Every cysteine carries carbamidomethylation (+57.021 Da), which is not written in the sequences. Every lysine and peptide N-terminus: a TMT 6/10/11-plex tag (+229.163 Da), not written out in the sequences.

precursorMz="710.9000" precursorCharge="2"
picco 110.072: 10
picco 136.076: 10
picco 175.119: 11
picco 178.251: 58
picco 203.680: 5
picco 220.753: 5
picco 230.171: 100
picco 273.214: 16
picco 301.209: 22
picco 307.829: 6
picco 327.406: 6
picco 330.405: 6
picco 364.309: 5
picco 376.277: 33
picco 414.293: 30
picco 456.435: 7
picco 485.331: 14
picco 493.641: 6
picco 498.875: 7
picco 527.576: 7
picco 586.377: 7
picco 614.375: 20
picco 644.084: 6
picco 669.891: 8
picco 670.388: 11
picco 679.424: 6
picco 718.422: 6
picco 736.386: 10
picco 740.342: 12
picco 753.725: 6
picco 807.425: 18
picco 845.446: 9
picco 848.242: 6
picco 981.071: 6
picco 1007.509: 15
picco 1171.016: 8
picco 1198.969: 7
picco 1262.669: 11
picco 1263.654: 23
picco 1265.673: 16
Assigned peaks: 376.277 (y1), 736.386 (y4), 807.425 (y5), 1007.509 (y7), 301.209 (b1), 414.293 (b2), 485.331 (b3), 614.375 (b4), 845.446 (b6), 273.214 (a1), 586.377 (a4), 230.171 (whole tag)
Candidate: ALAEACAEK
Confidence: 0.99
Theoretical neutral mass: 1419.7797 Da; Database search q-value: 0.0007; Protein's organism: Desulfitobacterium hafniense; Residues whose order the peaks leave open: A7-E8

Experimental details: Material from Desulfitobacterium hafniense DCB-2 was analysed. The protease used was trypsin. Which instrument and fragmentation? Orbitrap Fusion Lumos and HCD.